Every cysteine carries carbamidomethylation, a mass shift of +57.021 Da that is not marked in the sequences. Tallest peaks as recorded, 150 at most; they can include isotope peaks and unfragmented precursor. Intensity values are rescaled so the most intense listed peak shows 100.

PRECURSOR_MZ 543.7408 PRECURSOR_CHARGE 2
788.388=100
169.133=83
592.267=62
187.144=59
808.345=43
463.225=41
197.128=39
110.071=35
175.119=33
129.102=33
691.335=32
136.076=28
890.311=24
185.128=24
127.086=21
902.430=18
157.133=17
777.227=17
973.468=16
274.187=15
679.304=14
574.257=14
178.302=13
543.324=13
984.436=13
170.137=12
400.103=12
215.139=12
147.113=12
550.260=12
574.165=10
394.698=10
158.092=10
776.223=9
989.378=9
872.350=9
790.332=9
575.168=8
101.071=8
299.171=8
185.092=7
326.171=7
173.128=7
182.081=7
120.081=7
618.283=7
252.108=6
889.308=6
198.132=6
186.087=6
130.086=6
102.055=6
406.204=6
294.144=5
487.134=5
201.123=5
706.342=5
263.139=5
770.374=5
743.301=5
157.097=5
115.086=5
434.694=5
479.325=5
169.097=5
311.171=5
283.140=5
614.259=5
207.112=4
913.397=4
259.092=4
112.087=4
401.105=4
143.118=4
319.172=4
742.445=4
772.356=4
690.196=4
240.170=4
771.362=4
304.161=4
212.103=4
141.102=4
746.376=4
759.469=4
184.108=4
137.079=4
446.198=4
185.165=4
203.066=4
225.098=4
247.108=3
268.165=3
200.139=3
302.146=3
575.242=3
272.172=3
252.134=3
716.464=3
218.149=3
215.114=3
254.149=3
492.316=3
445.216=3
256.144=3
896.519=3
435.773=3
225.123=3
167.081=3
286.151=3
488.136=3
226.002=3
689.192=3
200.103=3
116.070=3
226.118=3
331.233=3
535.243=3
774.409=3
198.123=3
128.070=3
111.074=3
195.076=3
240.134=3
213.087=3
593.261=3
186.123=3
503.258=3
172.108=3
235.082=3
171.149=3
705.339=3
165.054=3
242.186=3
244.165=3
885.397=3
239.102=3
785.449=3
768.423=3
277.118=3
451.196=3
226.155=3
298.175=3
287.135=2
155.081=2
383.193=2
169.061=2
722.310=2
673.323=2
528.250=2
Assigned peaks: y1 (175.12), y2 (304.16), y3 (451.20), y4 (614.26), y5 (743.30), y6 (872.35), b2 (215.14), y1-17 (158.09), y2-18 (286.15), y2-17 (287.14), y4-64 (550.26), y5-64 (679.30), y6-64 (808.35), b2-18 (197.13), b3-18 (326.17), a2 (187.14), E immonium (102.06), R-17 immonium (112.09), Y immonium (136.08), Y immonium+i (137.08), b2-18+i (198.13)
Leading candidate: TLEEYM[Oxidation]ER
ID confidence: 99%
Modified residues: oxidation on M6; Elemental formula: C45H71N11O18S; Calculated mass: 1085.4699 Da; Share of listed intensity explained: 22%; Backbone bonds with an ion: 6 of 7; Protein: Myosin motor domain-containing protein (O3P69_018921, A0AAW0SHC1); Taxon: Scylla paramamosain; Neutral mass: 1085.467 Da; Residues the ladder does not order: T1-L2

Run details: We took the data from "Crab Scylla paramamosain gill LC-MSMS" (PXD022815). The specimen is from Scylla paramamosain. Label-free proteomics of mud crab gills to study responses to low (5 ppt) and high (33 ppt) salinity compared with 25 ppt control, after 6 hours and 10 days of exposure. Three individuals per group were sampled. Peptides were generated by digestion with trypsin. MS/MS on Orbitrap Fusion Lumos, fragmentation by HCD.